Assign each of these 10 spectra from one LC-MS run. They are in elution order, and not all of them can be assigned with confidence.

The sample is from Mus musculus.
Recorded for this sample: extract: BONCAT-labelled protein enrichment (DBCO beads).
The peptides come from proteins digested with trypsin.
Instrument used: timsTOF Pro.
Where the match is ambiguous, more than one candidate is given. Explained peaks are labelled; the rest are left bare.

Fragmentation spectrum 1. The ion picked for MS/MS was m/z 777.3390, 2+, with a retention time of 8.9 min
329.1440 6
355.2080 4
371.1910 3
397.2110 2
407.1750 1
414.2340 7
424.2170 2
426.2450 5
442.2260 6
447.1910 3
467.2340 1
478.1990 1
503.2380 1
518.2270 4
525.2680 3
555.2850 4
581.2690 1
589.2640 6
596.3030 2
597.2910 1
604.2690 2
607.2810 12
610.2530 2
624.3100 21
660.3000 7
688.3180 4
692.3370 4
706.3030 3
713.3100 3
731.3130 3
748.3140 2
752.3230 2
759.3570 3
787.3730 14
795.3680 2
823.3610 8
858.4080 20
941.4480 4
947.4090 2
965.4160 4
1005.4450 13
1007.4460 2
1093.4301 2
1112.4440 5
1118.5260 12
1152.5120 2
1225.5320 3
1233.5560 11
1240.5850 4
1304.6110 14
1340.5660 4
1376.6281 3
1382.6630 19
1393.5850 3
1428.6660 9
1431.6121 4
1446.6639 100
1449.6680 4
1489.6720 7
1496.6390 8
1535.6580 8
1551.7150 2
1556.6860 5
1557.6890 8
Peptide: none found

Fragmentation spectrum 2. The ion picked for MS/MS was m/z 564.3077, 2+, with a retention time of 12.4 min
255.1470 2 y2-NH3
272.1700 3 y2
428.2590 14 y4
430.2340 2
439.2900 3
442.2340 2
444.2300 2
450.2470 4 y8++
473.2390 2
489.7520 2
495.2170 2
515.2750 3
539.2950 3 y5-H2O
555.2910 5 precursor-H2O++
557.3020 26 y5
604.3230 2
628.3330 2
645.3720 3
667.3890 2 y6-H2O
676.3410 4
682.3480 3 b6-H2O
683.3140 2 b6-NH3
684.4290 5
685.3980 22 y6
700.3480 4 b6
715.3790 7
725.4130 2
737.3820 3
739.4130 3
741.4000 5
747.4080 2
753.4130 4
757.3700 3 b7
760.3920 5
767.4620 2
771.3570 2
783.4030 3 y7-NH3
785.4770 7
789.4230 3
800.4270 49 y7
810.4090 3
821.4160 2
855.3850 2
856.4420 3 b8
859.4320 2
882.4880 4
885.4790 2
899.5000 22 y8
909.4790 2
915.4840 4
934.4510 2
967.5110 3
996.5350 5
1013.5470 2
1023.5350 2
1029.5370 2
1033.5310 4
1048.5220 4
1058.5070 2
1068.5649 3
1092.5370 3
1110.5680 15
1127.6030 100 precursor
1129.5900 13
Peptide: (fo)-SIVDKEGVPR
How sure: more likely than not, 80%
Also possible: S(fo)IVDKEGVPR, less likely, 5%
From protein: Eukaryotic translation initiation factor 3 subunit C (Eif3c, Q8R1B4)
Species: Mus musculus

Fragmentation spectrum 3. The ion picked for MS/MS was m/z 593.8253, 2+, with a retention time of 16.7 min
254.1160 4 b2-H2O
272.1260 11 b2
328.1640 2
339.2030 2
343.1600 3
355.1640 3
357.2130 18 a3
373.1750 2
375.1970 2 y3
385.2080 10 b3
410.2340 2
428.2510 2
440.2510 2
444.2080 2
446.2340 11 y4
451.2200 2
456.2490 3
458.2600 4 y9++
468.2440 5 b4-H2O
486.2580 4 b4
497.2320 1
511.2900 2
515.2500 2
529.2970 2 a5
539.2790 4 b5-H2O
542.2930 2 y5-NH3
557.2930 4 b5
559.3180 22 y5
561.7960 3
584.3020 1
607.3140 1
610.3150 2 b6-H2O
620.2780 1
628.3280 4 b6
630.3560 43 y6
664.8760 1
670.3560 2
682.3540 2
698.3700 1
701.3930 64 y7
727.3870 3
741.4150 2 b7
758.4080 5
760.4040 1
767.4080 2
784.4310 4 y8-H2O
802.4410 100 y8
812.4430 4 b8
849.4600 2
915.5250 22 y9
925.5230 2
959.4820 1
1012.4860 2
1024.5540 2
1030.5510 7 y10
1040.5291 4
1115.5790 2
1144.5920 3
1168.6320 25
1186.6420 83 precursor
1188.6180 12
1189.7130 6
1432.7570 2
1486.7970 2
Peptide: (fo)-KDITAALAAER
How sure: about even, 45%
Also possible: K(fo)DITAALAAER, about even, 45%
From protein: Dynamin-1 (Dnm1, P39053)
Species: Mus musculus

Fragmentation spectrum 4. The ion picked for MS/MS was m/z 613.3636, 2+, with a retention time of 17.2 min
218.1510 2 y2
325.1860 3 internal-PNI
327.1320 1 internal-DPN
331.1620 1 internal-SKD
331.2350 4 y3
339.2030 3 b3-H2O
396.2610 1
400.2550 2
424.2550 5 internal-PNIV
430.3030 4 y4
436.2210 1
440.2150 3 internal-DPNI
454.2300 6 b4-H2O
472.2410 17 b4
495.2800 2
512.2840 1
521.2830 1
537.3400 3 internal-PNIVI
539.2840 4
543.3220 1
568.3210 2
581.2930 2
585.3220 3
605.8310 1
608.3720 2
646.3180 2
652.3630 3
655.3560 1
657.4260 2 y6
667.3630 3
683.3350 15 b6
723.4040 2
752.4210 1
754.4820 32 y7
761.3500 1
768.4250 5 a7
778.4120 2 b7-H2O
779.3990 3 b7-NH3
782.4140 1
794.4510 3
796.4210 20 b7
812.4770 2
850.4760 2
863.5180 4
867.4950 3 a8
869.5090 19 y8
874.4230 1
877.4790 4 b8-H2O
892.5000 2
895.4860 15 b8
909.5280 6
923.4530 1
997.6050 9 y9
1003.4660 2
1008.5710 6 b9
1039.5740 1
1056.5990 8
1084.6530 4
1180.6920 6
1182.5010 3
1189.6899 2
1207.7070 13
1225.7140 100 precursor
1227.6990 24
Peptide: (fo)-LSKDPNIVIAK
How sure: highly likely, 85%
Also possible: none close
Modified residues: formylation on the N-terminus
From protein: Protein disulfide-isomerase A3 (Pdia3, P27773)
Species: Mus musculus

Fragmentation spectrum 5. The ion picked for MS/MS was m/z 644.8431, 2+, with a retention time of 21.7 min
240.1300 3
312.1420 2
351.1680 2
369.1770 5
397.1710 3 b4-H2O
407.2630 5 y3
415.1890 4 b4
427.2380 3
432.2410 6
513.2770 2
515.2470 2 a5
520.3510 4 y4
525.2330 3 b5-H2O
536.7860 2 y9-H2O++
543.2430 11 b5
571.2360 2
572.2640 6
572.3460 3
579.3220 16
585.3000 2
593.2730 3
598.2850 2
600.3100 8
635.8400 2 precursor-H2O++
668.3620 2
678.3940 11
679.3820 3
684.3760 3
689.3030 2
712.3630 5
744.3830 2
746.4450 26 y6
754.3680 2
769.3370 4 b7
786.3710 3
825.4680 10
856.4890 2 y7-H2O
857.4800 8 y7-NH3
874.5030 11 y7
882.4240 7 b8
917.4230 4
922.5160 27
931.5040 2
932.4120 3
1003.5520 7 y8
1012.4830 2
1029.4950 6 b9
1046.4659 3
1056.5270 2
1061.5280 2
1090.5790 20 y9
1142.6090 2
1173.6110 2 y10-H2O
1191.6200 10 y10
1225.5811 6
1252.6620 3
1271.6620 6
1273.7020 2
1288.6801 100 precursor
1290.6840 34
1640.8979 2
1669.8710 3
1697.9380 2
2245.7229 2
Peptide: PTSEQPELFLK
How sure: almost certain, 99%
Also possible: none close
Modified residues: none
From protein: Serine/threonine-protein phosphatase 2A 56 kDa regulatory subunit epsilon isoform (Ppp2r5e, Q61151)
Species: Mus musculus

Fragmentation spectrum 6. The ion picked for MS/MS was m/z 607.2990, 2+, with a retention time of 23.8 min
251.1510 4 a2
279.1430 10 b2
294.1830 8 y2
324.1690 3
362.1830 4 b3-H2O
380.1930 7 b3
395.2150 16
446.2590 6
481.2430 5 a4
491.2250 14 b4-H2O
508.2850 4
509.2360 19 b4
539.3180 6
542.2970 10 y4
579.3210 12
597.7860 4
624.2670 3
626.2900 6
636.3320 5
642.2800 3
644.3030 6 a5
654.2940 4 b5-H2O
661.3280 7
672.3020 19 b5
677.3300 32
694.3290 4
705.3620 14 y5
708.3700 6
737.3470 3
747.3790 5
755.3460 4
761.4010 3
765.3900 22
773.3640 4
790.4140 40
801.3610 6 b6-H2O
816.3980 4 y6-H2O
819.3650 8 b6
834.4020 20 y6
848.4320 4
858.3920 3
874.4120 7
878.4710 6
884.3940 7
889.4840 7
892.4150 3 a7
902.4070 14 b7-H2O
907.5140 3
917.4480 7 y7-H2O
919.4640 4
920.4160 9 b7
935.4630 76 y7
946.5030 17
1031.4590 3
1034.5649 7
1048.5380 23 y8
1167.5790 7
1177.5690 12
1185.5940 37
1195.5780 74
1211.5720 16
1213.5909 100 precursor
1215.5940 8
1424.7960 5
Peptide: (fo)-HLTEYFTFK
How sure: highly likely, 85%
Also possible: none close
Modified residues: formylation on the N-terminus

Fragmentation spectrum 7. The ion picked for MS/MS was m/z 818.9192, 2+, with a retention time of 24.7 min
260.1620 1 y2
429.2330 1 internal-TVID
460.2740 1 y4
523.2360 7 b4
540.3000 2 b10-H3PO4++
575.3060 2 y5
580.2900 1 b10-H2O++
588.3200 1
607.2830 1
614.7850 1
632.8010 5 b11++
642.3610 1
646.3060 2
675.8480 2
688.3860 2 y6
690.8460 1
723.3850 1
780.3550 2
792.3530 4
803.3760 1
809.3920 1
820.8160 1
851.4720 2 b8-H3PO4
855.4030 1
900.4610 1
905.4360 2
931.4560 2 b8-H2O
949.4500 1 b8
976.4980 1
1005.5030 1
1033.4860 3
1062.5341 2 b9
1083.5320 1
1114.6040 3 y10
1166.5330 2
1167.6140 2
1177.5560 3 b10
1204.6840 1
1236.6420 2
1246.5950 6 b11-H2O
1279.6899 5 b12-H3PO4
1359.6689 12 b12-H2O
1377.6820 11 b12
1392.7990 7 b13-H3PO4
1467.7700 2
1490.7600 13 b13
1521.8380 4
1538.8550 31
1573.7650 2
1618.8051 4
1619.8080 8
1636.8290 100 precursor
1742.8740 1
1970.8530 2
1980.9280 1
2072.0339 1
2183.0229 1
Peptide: RS(ph)AKPETVIDSLLQ
How sure: more likely than not, 70%
Also possible: none close

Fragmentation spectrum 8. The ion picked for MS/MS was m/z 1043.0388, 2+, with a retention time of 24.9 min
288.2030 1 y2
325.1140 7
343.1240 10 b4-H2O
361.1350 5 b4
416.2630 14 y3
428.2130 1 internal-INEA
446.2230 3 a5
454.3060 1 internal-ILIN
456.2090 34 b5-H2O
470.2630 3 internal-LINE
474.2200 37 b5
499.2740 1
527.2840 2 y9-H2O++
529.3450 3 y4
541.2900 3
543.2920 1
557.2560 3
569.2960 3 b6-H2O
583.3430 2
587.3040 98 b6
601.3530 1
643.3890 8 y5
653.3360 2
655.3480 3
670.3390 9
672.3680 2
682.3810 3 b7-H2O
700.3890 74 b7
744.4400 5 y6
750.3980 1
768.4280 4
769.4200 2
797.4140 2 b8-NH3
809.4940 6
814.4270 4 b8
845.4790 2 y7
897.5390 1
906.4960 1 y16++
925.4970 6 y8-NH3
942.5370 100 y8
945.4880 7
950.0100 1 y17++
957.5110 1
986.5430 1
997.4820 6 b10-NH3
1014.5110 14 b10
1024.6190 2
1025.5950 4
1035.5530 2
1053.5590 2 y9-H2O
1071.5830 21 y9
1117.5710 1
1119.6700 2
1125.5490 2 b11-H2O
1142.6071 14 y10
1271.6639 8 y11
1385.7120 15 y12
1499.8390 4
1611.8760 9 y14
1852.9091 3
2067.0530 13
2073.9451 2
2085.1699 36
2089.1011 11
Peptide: (fo)-ASSSILINEAEPTTNIQIR
How sure: highly likely, 90%
Also possible: none close
Modified residues: formylation on the N-terminus
From protein: NSFL1 cofactor p47 (Nsfl1c, Q9CZ44)
Species: Mus musculus

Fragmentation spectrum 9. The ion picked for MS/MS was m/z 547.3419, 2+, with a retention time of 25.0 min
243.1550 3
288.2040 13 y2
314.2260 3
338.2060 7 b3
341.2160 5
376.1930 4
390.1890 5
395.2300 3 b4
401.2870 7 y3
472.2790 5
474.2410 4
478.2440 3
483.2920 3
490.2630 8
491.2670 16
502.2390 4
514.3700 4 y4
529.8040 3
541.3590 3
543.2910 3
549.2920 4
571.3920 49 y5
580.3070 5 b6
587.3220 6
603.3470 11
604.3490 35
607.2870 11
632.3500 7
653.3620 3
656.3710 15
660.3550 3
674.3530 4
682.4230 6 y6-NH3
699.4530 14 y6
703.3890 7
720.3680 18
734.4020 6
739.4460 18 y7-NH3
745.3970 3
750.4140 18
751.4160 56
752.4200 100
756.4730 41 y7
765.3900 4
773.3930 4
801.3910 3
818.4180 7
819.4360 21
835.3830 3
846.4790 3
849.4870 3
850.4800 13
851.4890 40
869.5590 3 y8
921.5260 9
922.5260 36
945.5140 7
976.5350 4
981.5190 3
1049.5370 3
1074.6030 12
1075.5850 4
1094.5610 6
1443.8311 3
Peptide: (pyro)-ELLGQGLLLR
How sure: more likely than not, 70%
Also possible: none close

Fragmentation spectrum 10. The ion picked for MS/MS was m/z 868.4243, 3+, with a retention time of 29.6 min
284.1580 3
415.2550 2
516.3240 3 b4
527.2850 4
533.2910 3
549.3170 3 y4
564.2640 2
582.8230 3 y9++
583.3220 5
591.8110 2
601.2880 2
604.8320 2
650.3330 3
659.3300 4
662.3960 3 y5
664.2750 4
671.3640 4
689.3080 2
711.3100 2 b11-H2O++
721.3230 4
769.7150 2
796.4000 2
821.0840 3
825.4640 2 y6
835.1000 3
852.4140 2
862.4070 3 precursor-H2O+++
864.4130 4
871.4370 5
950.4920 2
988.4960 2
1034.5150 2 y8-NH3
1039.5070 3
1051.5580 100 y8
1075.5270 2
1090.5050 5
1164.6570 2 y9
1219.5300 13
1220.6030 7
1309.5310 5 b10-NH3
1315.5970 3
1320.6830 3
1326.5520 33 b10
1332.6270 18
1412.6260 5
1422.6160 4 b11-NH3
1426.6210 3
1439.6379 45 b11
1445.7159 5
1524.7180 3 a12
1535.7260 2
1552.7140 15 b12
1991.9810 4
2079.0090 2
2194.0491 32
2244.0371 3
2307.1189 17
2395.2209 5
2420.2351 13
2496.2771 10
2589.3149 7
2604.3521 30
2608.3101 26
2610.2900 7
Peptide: RVFIM(ox)DSC(cam)DE(cam)LIPEYLNFIR
How sure: less likely, 30%
Also possible: none close